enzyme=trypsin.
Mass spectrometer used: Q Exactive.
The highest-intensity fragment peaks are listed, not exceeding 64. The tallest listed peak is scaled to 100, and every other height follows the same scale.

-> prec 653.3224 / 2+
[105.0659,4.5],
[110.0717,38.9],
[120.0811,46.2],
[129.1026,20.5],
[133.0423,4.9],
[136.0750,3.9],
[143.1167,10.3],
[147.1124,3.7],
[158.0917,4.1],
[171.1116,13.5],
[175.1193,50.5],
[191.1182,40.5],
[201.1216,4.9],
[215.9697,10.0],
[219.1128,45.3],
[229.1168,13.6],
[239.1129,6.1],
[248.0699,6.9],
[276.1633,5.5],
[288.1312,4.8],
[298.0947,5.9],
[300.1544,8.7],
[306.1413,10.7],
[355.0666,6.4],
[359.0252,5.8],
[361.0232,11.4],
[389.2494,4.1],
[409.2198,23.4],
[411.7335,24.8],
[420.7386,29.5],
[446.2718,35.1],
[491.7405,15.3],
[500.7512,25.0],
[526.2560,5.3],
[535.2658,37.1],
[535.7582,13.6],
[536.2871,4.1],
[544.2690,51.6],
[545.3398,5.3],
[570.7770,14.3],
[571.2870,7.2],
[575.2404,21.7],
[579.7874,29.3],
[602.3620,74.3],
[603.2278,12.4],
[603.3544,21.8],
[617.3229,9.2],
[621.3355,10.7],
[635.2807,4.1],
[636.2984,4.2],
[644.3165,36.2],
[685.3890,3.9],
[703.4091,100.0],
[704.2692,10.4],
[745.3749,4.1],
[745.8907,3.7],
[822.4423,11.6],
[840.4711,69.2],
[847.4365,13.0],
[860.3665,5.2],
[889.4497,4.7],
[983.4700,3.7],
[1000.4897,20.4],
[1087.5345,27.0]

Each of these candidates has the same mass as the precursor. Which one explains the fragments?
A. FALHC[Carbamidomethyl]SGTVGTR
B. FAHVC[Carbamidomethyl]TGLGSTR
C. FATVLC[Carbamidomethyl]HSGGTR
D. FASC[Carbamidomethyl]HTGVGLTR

FASC[Carbamidomethyl]HTGVGLTR, choice D. Ion types: b and y; matched: 6 for A, 6 for B, 6 for C and 19 for D.

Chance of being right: 99%
Fragment matches: 110.0717 [Imm-H], 120.0811 [Imm-F], 133.0423 [Imm-C(cam)], 143.1167 [GL-CO internal], 158.0917 [y1-NH3], 171.1116 [GL internal], 175.1193 [y1], 191.1182 [a2], 219.1128 [b2], 239.1129 [HT internal], 248.0699 [SC[Carbamidomethyl] internal], 276.1633 [y2], 288.1312 [b3-H2O], 298.0947 [C[Carbamidomethyl]H internal], 306.1413 [b3], 389.2494 [y3], 411.7335 [y8-H2O 2+], 420.7386 [y8 2+], 446.2718 [y4], 491.7405 [y9-H2O 2+], 500.7512 [y9 2+], 535.2658 [y10-H2O 2+], 535.7582 [y10-NH3 2+], 544.2690 [y10 2+], 545.3398 [y5], 570.7770 [y11-H2O 2+], 575.2404 [a5], 579.7874 [y11 2+], 602.3620 [y6], 603.2278 [b5], 644.3165 [p-H2O 2+], 685.3890 [y7-H2O], 703.4091 [y7], 704.2692 [b6], 822.4423 [y8-H2O], 840.4711 [y8], 860.3665 [b8], 983.4700 [y9-NH3], 1000.4897 [y9], 1087.5345 [y10]